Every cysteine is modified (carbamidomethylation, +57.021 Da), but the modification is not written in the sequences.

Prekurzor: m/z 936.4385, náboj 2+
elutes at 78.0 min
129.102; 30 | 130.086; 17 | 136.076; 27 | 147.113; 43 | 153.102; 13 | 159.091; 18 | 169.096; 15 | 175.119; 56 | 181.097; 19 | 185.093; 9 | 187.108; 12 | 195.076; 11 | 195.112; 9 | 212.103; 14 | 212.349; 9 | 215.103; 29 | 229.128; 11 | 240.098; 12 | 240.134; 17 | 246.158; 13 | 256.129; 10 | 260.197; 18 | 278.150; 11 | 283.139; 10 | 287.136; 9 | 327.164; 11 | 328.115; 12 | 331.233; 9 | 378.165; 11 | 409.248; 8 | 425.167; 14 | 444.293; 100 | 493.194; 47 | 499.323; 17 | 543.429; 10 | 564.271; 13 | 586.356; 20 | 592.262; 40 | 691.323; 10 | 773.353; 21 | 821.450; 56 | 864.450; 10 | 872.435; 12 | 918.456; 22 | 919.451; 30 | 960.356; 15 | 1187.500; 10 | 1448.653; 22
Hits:
#1 AGTPPPDDEQYDSPAALK [90%]
PTMs: none
Molecular formula: C81H122N20O31
Precursor mass error: +2.1 ppm
Organism: Chlamydomonas reinhardtii
Observed mass: 1870.862 Da
Order not fixed by the main ion series: A1-P4, P6-Q10, Y11-D12, P14-A15
Peak labels: 147.113 [y1]; 129.102 [y1-H2O]; 136.076 [immonium Y]; 1448.653 [y13]; 773.353 [y14++]; 586.356 [y6]; 260.197 [y2]; 240.134 [internal-PAA]; 499.323 [y5]; 130.086 [y1-NH3]; 425.167 [internal-PPDD]; 212.103 [b3-H2O]; 328.115 [internal-PDD]; 327.164 [b4]; 256.129 [internal-GTP]; 864.450 [y8]; 331.233 [y3]

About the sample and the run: Sampled organism(s): Chlamydomonas reinhardtii. Sample details: strain: M32; genotype: wild type; material: isolated cilia. The digesting enzyme was trypsin. Mass spectrometer Q Exactive HF, fragmentation HCD.